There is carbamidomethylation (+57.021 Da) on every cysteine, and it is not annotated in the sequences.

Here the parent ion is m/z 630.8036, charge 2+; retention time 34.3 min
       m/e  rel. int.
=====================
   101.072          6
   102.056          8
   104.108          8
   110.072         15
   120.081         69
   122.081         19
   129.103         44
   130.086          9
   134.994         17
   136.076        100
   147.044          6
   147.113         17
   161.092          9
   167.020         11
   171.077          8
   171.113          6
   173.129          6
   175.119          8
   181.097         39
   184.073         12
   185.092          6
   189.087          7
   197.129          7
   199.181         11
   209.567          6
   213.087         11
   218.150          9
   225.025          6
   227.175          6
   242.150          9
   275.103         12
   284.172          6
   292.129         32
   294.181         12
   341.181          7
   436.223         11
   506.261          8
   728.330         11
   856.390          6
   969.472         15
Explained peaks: 136.076: imm Y, 129.103: y1-H2O, 292.129: b2, 147.113: y1, 969.472: y8, 275.103: b2-NH3, 436.223: y4, 728.330: y6, 130.086: y1-NH3, 218.150: y2, 102.056: imm E, 101.072: imm Q, 856.390: y7
Shortlist:
- YQLQYESMAK - 99%
Modifications: none; Elemental formula: C56H85N13O18S; Error: +5.6 ppm; Explained intensity: 45%; Cleavages seen: 6 of 9; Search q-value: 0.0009; Observed mass: 1259.593 Da; Order taken from the database: Y1-Q2, Y5-E6, S7-M8

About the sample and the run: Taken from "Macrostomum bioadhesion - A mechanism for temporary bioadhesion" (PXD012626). The sample originates from Macrostomum lignano. Recorded for this sample: strain: DV1. Proteins were cut into peptides with trypsin. Fragmentation was carried out by HCD, with Q Exactive as the instrument.